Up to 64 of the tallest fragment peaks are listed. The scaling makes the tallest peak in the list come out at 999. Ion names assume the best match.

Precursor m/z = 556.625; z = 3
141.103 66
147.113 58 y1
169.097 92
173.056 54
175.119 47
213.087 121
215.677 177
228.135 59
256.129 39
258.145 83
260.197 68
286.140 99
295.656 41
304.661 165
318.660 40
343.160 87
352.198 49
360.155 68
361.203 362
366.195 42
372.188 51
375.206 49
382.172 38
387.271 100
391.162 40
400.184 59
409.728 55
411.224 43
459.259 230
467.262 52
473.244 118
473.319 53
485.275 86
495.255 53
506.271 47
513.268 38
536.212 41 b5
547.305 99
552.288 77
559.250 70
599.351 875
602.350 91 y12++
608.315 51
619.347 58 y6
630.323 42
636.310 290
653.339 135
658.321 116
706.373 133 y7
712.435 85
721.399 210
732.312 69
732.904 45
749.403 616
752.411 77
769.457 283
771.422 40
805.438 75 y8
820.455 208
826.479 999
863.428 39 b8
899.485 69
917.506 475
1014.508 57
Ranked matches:
  HDDPALTLVSGLTSNK [45%]

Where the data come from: Material from Bos taurus was analysed. Recorded for this sample: material: testes parenchyma. Digestion of the proteins employed trypsin. Acquisition: HCD on Q Exactive.